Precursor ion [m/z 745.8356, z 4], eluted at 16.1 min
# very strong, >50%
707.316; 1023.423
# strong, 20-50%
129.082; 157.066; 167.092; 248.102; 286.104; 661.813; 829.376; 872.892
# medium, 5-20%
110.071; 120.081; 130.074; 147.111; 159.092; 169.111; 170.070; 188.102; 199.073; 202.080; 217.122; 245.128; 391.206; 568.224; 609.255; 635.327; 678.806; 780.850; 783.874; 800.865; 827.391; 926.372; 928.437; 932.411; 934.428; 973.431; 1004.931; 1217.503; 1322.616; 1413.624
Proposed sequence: TSALSAKSC[Carbamidomethyl]ESNSPFPVH[Carbamidomethyl]PGTAEC[Carbamidomethyl]C[Carbamidomethyl]TK
ID confidence: 0.40
Competing matches: other, probability 0.60
Fragment matches:
110.071  imm H
120.081  imm F
147.111  y1
202.080  internal SN
245.128  internal PF
391.206  internal PVH[Carbamidomethyl]
568.224  y4
609.255  y10^2+
635.327  internal PFPVH[Carbamidomethyl]
707.316  y12^2+
780.850  y13^2+
829.376  y14^2+
872.892  y15^2+
926.372  y8
973.431  y17^2+
1023.423  y9
1217.503  y10
1413.624  y12

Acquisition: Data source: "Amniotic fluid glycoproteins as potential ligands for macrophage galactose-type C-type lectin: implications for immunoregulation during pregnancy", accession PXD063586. The sample analysed here came from Homo sapiens. The study tests whether human amniotic fluid glycoproteins bind the macrophage galactose-type C-type lectin (MGL, CLEC10A), a possible immunoregulatory route during pregnancy. Amniotic fluid proteins were isolated by MGL pull-down and by the GalNAc-binding lectins WFL and VVL, and identified by LC-MS/MS. MGL-isolated proteins were also separated by gel into fractions. Recorded for this sample: material: amniotic fluid. Enzymatic digestion was performed using trypsin. Measured on Orbitrap Exploris 480.